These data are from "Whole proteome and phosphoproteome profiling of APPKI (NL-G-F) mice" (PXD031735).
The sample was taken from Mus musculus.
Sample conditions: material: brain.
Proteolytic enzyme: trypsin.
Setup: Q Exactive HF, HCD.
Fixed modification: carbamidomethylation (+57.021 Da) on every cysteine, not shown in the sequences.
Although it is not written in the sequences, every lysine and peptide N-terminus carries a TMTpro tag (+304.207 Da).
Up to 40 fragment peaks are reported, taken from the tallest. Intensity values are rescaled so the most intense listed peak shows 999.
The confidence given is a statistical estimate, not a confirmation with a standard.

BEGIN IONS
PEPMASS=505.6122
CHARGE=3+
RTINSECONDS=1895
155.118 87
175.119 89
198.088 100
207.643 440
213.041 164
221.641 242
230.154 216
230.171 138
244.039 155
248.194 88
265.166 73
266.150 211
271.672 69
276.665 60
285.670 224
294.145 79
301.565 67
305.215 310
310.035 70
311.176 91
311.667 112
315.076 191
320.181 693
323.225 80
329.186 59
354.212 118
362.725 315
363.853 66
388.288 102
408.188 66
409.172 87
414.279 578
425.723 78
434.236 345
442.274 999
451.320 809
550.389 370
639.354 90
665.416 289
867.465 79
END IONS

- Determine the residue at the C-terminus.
  Lysine (K).

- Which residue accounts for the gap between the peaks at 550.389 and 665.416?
  Taking the difference yields 115.027, in agreement with aspartate (D), residue mass 115.027.

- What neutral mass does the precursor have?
  Neutral mass = 3 × (m/z − 1.00728) = 1513.815 Da.

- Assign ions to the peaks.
  y1 = 451.320 | y2 = 550.389 | y3 = 665.416 | b1 = 442.274 | b1^2 = 221.641 | b2^2 = 285.670 | b2-H2O^2 = 276.665 | b3-H3PO4 = 639.354 | b3-H3PO4^2 = 320.181 | b5-H3PO4 = 867.465 | b5-H3PO4^2 = 434.236 | a1 = 414.279 | tag ion = 305.215

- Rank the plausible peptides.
  HQS(ph)IDVK (0.99)

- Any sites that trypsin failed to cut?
  No, none.

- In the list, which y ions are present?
  y1, y2 and y3.